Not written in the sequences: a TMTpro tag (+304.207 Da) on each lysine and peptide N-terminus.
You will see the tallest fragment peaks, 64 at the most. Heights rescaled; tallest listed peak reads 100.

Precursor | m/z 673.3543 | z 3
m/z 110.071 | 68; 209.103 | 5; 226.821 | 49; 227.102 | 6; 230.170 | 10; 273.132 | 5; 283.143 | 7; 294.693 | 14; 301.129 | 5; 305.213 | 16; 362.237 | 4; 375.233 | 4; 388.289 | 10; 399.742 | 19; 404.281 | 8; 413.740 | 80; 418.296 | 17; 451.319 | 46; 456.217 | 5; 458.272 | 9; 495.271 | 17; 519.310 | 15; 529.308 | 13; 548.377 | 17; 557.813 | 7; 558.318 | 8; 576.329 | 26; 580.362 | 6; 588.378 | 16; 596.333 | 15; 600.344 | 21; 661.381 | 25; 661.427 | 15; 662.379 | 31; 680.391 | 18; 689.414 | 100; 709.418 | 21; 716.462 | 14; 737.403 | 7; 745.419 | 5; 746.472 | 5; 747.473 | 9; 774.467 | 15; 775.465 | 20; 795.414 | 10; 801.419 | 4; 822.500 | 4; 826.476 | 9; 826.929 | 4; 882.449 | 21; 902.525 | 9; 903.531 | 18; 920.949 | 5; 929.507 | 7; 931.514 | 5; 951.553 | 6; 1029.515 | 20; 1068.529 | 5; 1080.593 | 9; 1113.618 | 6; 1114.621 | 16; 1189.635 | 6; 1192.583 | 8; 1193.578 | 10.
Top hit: VDGLHYFSDNKD [99%]
Molecular formula: C78[13C]14H138N18[15N]4O28; Mass error: +0.4 ppm; Share of listed intensity explained: 47%; Cleavages seen: 9 of 11; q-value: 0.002; Cleavage: one end was not made by the enzyme; Order taken from the database: N10-D12
Interpreted peaks:
m/z 110.071 | 68 = imm H; 209.103 | 5 = ?; 226.821 | 49 = ?; 227.102 | 6 = ?; 230.170 | 10 = ?; 273.132 | 5 = int. HY-CO; 283.143 | 7 = ?; 294.693 | 14 = ?; 301.129 | 5 = int. HY; 305.213 | 16 = intact tag; 362.237 | 4 = ?; 375.233 | 4 = ?; 388.289 | 10 = ?; 399.742 | 19 = ?; 404.281 | 8 = b1; 413.740 | 80 = b5++; 418.296 | 17 = ?; 451.319 | 46 = ?; 456.217 | 5 = ?; 458.272 | 9 = ?; 495.271 | 17 = b6++; 519.310 | 15 = b2; 529.308 | 13 = ?; 548.377 | 17 = ?; 557.813 | 7 = ?; 558.318 | 8 = b3-H2O; 576.329 | 26 = b3; 580.362 | 6 = ?; 588.378 | 16 = ?; 596.333 | 15 = ?; 600.344 | 21 = ?; 661.381 | 25 = ?; 661.427 | 15 = ?; 662.379 | 31 = y3-H2O; 680.391 | 18 = y3; 689.414 | 100 = b4; 709.418 | 21 = ?; 716.462 | 14 = ?; 737.403 | 7 = ?; 745.419 | 5 = ?; 746.472 | 5 = ?; 747.473 | 9 = ?; 774.467 | 15 = ?; 775.465 | 20 = ?; 795.414 | 10 = y4; 801.419 | 4 = ?; 822.500 | 4 = ?; 826.476 | 9 = b5; 826.929 | 4 = ?; 882.449 | 21 = y5; 902.525 | 9 = ?; 903.531 | 18 = ?; 920.949 | 5 = ?; 929.507 | 7 = ?; 931.514 | 5 = ?; 951.553 | 6 = ?; 1029.515 | 20 = y6; 1068.529 | 5 = ?; 1080.593 | 9 = ?; 1113.618 | 6 = ?; 1114.621 | 16 = ?; 1189.635 | 6 = ?; 1192.583 | 8 = y7; 1193.578 | 10 = y7 M+1.

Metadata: The protease used was trypsin. Instrument used: Orbitrap Fusion Lumos.